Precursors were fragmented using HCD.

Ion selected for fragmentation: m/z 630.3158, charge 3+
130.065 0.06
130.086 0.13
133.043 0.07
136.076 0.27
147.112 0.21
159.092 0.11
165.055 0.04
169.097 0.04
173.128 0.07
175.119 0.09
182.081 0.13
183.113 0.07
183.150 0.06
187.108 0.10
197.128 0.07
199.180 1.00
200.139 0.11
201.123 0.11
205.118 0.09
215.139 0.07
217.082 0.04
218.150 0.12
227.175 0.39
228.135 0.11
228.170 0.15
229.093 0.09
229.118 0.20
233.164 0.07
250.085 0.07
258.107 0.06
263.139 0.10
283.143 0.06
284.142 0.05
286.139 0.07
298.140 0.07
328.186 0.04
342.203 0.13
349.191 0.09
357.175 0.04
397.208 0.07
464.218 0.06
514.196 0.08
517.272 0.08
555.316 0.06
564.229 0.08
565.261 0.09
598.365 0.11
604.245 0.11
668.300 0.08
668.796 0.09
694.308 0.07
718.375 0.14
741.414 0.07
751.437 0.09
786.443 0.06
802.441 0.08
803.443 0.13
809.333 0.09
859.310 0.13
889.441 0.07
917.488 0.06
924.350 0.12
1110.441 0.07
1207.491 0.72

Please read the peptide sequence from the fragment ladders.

A precursor at m/z 630.3158 with charge 3+ means a neutral mass of 1887.926 Da.

y ladder (C-terminus first), start = water + proton (19.018):
y1 147.112: +128.094 = K
y2 218.150: +71.038 = A
y3 349.191: +131.041 = M
y4 464.218: +115.027 = D
y5 565.261: +101.043 = T
y6 694.308: +129.047 = E
y7 809.333: +115.025 = D
y8 924.350: +115.017 = D
y9 1110.441: +186.091 = W
y10 1207.491: +97.050 = P
Delta mass, final y ion to intact peptide (MH+): 681.44 = unidentified residues

These singly charged ions give only part of the sequence: [681.44]PWDDETDMAK.

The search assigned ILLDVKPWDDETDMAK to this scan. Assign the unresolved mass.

Gap 681.44 -> ILLDVK (681.443)
The peptide's calculated mass is 1887.929 Da.

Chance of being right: 99%
Interpreted peaks: 130.086 is y1-NH3, 147.112 is y1, 159.092 is immonium W, 199.180 is a2, 200.139 is y2-H2O, 201.123 is y2-NH3, 217.082 is int(TD), 218.150 is y2, 227.175 is b2, 228.170 is int(VK), 229.118 is int(LD), 328.186 is int(LDV), 342.203 is int(LLD), 349.191 is y3, 464.218 is y4, 514.196 is int(PWDD), 565.261 is y5, 604.245 is y10^2, 668.300 is y11^2, 668.796 is y11^2+i, 694.308 is y6, 809.333 is y7, 924.350 is y8, 1110.441 is y9, 1207.491 is y10